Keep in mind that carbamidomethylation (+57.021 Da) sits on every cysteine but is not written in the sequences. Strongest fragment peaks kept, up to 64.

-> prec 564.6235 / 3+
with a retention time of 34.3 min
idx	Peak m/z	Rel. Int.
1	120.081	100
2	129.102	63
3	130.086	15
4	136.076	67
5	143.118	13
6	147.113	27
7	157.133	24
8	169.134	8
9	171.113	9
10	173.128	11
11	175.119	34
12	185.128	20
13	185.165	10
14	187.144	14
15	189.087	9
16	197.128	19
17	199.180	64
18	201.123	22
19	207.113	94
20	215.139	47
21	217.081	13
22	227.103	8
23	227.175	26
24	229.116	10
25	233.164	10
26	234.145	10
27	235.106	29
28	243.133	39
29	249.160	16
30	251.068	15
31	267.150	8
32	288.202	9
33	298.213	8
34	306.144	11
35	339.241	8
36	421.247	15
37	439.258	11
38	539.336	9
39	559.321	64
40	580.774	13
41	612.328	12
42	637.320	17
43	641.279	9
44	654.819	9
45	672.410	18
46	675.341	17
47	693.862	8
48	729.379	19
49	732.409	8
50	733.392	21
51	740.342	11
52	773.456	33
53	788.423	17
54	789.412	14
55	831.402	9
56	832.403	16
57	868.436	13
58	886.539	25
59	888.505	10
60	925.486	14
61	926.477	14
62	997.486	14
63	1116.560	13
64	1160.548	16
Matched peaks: y_1 147.11, y_2 234.15, y_5 641.28, y_6 740.34, y_7 868.44, y_8 997.49, y_9 1160.55, y_9++ 580.77, y_10++ 637.32, y_11++ 693.86, y_12++ 729.38, b_2 235.11, b_3 306.14, y_1-H2O 129.10, y_1-NH3 130.09, a_2 207.11, ALL internal 298.21, Imm-F 120.08, Imm-Y 136.08
Hits:
1) SFALLYEKVDEYSK (confidence 99%)
Mods: none | Calculated monoisotopic mass: 1690.8454 Da | Precursor mass error: +1.9 ppm | Intensity explained: 40% | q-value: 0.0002 | Precursor neutral mass: 1690.849 Da

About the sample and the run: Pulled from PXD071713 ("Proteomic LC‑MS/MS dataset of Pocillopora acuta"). Sample from Pocillopora acuta. Sample details: material: whole larvae (pool of 10); time: planula larva. Digestion: trypsin. Spectra were recorded on Q Exactive HF using HCD fragmentation.